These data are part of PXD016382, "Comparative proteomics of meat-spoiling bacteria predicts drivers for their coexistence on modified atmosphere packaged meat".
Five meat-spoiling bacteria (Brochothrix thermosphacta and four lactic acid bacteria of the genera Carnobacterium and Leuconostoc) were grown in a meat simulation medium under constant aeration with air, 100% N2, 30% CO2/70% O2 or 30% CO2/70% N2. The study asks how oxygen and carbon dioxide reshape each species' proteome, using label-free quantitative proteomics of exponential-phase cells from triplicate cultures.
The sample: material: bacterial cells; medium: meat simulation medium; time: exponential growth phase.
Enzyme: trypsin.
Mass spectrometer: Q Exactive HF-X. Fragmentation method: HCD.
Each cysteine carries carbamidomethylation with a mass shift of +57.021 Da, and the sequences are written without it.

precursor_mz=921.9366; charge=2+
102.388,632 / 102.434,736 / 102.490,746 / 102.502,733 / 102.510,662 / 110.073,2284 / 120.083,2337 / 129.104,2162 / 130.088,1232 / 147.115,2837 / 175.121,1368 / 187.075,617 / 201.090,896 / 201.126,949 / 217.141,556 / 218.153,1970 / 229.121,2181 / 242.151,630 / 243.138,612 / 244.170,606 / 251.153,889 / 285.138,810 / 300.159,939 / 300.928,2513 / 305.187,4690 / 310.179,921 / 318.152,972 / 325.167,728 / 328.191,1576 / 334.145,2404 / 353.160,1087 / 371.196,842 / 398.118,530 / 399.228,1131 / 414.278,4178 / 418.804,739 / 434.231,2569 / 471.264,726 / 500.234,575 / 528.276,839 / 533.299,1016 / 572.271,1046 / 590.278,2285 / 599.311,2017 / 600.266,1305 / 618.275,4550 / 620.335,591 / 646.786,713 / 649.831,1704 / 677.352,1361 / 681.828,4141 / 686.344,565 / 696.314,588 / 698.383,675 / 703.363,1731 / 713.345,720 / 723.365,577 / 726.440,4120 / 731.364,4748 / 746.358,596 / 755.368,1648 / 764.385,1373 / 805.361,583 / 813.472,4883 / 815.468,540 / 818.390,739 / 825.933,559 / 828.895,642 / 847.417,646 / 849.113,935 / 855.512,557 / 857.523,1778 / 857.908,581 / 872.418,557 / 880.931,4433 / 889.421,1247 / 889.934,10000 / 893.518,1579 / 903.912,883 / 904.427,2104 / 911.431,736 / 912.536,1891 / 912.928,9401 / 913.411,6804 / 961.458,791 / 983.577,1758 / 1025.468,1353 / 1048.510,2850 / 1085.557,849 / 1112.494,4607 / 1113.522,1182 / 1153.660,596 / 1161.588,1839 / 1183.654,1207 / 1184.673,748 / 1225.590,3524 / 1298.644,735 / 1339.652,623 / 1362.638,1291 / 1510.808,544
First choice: EGFFHLSNM[Oxidation]SGSVESAK [99%]
Elemental formula: C79H119N21O28S
Monoisotopic mass: 1841.8254 Da
Precursor error: +18.0 ppm
Backbone bonds with an ion: 15 of 16
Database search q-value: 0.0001
Organism: Brochothrix thermosphacta
Order not shown by the fragments: E1-G2
Fragment annotation: 110.073 is imm. H, 120.083 is imm. F, 129.104 is y1-H2O+, 130.088 is y1-NH3+, 147.115 is y1+, 187.075 is b2+, 201.126 is y2-NH3+, 218.153 is y2+, 229.121 is internal-VE, 251.153 is internal-HL, 285.138 is internal-FH, 305.187 is y3+, 334.145 is b3+, 434.231 is y4+, 533.299 is y5+, 590.278 is a5+, 600.266 is b5-H2O+, 618.275 is b5+, 620.335 is y6+, 646.786 is b12-H2O++, 649.831 is y13-CH4SO++, 677.352 is y7+, 681.828 is y13++, 696.314 is b13-H2O++, 703.363 is a6+, 713.345 is b6-H2O+, 723.365 is y14-CH4SO++, 731.364 is b6+, 746.358 is y14-H2O++, 755.368 is y14++, 764.385 is y8+, 818.390 is b7+, 828.895 is y15++, 889.934 is precursor-CH4SO++, 911.431 is y9+, 912.928 is precursor-H2O++, 913.411 is precursor-NH3++, 1025.468 is y10+, 1048.510 is y11-CH4SO+, 1112.494 is y11+, 1161.588 is y12-CH4SO+, 1225.590 is y12+, 1298.644 is y13-CH4SO+, 1362.638 is y13+